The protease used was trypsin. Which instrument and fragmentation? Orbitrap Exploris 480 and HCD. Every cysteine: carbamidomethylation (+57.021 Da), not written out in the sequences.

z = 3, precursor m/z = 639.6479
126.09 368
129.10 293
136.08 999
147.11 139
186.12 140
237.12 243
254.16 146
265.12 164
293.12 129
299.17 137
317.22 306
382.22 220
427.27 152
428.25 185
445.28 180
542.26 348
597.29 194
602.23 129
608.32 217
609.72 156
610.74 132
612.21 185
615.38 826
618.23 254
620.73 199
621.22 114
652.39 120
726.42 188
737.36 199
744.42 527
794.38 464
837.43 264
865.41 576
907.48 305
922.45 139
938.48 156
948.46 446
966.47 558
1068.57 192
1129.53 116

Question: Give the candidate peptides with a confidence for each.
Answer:
1) RPQPEEGATYEGIQK(mal)K (confident)

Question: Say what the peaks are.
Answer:
129.10,y1-H2O
136.08,immonium Y
147.11,y1
254.16,b2
299.17,int GIQ
382.22,b3
608.32,b5
737.36,b6
794.38,b7
837.43,a8
865.41,b8
938.48,a9
948.46,b9-H2O
966.47,b9
1129.53,b10

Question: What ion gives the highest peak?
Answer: m/z 136.08 is labelled immonium Y, which refers to the immonium ion of tyrosine.

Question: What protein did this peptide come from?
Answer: Cytosolic 10-formyltetrahydrofolate dehydrogenase (Aldh1l1, Q8R0Y6), residues 191 to 206.